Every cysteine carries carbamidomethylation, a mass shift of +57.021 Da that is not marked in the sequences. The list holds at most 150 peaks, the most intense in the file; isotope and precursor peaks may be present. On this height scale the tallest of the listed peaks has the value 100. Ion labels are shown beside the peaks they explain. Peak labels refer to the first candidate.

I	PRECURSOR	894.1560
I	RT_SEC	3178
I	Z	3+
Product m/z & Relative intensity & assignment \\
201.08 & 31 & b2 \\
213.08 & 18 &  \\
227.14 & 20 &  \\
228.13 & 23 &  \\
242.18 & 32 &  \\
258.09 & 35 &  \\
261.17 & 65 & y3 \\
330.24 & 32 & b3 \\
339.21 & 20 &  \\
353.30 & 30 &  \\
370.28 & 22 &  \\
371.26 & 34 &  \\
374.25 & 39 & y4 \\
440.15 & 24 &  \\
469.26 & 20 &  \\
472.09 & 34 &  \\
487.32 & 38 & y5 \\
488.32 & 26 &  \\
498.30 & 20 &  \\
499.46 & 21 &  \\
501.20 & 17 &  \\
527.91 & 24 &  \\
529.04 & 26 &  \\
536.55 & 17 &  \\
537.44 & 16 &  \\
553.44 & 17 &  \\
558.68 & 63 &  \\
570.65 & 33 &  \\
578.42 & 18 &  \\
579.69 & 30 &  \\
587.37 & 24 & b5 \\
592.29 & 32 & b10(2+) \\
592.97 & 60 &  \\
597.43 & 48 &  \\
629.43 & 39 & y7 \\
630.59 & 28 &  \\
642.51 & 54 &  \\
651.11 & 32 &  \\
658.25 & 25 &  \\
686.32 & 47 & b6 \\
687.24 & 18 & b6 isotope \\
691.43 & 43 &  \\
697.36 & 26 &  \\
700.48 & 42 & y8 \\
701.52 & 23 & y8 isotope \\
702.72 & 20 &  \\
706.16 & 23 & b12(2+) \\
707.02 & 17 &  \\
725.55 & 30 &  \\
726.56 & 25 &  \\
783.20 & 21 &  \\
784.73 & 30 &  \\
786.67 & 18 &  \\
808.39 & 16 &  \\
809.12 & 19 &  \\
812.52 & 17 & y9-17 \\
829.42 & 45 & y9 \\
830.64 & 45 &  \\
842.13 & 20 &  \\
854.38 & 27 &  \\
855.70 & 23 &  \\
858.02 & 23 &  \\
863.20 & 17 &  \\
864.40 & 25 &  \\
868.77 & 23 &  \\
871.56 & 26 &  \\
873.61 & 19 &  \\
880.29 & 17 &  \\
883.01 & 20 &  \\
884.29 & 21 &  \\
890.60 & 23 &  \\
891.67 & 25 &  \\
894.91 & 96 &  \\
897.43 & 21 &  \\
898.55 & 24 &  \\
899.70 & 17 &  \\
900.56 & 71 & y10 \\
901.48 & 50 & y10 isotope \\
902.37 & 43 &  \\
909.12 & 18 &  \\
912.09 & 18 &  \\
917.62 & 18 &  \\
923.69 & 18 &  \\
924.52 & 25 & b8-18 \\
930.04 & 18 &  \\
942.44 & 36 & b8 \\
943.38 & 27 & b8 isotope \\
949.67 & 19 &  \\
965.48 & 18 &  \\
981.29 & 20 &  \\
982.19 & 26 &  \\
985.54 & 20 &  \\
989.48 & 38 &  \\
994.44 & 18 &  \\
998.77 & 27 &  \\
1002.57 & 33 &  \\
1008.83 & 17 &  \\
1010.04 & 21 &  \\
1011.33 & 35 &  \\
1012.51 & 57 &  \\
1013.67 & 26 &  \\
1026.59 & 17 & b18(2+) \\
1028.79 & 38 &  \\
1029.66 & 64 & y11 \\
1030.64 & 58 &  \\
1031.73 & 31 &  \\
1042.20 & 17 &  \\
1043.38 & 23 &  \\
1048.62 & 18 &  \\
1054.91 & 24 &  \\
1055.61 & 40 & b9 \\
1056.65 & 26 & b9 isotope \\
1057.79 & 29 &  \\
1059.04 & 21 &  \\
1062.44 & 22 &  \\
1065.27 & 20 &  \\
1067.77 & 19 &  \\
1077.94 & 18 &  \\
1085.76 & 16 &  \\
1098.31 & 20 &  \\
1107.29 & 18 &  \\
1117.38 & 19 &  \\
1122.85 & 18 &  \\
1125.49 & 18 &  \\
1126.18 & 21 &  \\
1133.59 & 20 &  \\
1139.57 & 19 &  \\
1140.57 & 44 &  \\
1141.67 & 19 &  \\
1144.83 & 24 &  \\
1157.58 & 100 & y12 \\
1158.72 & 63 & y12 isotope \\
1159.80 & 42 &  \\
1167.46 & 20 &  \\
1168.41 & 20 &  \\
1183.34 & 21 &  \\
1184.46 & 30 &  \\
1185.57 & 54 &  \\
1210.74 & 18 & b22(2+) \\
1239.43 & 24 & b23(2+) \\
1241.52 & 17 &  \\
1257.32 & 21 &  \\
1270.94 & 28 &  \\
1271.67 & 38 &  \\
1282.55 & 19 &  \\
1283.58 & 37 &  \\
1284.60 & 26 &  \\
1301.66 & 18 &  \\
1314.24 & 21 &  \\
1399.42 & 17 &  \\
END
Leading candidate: SLEEQVKQLQVQIQEAEAAALLGGK, 99%
PTMs: none
Elemental formula: C116H198N32O40
Mass error: +0.7 ppm
Cleavages seen: 18 of 24
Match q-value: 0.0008
Protein: Paramyosin (unc-15, P10567)
Location: 713-737
Protein's organism: Caenorhabditis elegans
Residues whose order the peaks leave open: S1-L2, E4-Q5, K7-Q8, V11-Q12, G24-K25

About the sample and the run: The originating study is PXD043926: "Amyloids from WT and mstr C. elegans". The sample comes from Caenorhabditis elegans. Young adult worms homogenized in NP-40 lysis buffer, Benzonase-treated; insoluble pellet washed, amyloids recovered in water washes and salted out with 200 mM NaCl; trypsin and chymotrypsin digestion; Orbitrap Fusion Lumos LC-MS/MS. Conditions of this sample: strain: N2; genotype: wild type; material: whole worms; time: young adult; extract: amyloid enrichment (water-recovered, NaCl-precipitated insoluble fraction). Digested with trypsin. The measurements used Orbitrap Fusion Lumos as the mass spectrometer and HCD for fragmentation. Fragments were measured at unit resolution, so match them within 0.5 m/z.